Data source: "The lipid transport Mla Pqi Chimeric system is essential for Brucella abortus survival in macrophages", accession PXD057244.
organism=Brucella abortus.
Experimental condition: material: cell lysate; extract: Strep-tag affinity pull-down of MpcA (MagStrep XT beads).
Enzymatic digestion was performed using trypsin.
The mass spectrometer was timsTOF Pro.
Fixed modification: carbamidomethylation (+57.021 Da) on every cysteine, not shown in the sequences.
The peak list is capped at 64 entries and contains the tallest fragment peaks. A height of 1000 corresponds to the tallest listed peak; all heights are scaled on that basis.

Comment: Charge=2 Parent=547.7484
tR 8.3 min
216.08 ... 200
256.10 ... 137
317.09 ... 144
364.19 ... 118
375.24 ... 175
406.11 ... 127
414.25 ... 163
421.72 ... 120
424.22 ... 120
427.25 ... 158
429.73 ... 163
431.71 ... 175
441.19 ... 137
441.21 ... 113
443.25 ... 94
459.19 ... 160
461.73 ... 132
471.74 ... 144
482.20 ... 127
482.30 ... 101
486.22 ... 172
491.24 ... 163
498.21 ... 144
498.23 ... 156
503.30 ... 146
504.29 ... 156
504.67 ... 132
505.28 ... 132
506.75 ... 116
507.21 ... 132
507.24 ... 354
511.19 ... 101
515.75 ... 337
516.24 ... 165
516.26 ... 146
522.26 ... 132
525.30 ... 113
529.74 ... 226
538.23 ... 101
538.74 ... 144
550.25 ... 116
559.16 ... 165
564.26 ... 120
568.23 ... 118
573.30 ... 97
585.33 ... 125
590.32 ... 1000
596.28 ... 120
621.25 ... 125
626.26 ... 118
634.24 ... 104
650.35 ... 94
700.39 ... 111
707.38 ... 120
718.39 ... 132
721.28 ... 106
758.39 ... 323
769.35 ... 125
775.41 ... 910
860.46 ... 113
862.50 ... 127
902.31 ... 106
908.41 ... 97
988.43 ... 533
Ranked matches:
* DGM(ox)GQSQLSR (0.99)
Mods: oxidation on M3
Chemical formula: C41H71N15O18S
Calculated mass: 1093.4822 Da
Error: +0.0 ppm
Bond coverage: 6 of 9
Protein match: Urease subunit alpha 1 (ureC1, Q93T81)
Position in protein: 54-63
Precursor neutral mass: 1093.482 Da
Order taken from the database: D1-G2, L8-R10
Peak labels:
256.10 → b3-CH4SO
375.24 → y3
429.73 → y8-CH4SO^2+
461.73 → y8^2+
503.30 → y4
515.75 → precursor-CH4SO^2+
538.74 → precursor-H2O^2+
573.30 → y5-NH3
590.32 → y5
700.39 → y6-H2O
718.39 → y6
758.39 → y7-NH3
769.35 → b8-CH4SO
775.41 → y7